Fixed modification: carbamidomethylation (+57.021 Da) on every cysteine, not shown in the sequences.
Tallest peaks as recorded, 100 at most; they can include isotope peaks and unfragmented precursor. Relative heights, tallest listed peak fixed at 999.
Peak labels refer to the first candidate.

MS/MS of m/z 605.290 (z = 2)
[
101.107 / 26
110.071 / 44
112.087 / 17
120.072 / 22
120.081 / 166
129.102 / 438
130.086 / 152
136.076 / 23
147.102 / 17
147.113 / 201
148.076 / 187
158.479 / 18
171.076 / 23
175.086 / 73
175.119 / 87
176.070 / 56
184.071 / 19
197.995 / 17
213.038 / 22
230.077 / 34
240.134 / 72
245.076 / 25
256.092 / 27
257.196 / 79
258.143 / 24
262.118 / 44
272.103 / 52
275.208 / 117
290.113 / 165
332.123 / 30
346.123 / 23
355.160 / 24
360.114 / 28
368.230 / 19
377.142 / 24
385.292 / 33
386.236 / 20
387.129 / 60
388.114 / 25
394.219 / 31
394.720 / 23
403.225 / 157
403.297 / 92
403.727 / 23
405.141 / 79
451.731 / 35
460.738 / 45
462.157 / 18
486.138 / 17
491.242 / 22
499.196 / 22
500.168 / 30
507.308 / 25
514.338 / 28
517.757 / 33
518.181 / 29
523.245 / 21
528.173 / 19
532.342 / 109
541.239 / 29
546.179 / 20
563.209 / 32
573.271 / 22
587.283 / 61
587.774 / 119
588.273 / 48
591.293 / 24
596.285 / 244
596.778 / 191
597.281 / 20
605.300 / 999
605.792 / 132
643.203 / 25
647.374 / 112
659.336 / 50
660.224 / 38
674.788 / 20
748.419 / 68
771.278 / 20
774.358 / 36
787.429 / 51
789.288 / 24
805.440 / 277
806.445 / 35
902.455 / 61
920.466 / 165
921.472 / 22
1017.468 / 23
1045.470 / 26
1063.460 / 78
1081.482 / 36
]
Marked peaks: y_1 147.113 | y_2 275.208 | y_3 403.297 | y_4 532.342 | y_5 647.374 | y_6 748.419 | y_7 805.440 | y_7++ 403.225 | y_8 920.466 | y_8++ 460.738 | y_9++ 517.757 | b_1 176.070 | b_2 290.113 | b_3 405.141 | b_4 462.157 | b_5 563.209 | b_9 1063.460 | y_1-H2O 129.102 | y_1-NH3 130.086 | y_2-H2O 257.196 | y_3-H2O 385.292 | y_4-H2O 514.338 | y_7-H2O 787.429 | y_7-H2O++ 394.219 | y_8-H2O 902.455 | y_8-H2O++ 451.731 | b_2-H2O 272.103 | b_3-H2O 387.129 | b_3-NH3 388.114 | b_5-NH3 546.179 | b_6-H2O 660.224 | a_1 148.076 | a_2 262.118 | a_3 377.142 | parent-H2O++ 596.285 | parent-NH3++ 596.778 | ND internal 230.077 | EK-H2O internal 240.134 | DE internal 245.076 | EK internal 258.143 | TDE internal 346.123 | imm K 101.107 | imm F 120.081 | y_7-H2O++ iso1 394.720 | y_7++ iso1 403.727 | parent-NH3++ iso1 597.281 | y_7 iso1 806.445 | y_8 iso1 921.472
First choice: [Formyl]-FNDGTDEKKK
Certainty: fair, 75%
Alternative assignments: something unlisted - speculative, 25%
Neutral mass: 1208.565 Da

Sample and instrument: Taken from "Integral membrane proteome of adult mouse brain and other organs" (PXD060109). Species: Mus musculus. The sample: genotype: wild type; material: skeletal muscle; extract: integral membrane fraction (carbonate-extracted); time: adult. The enzyme used for digestion was trypsin.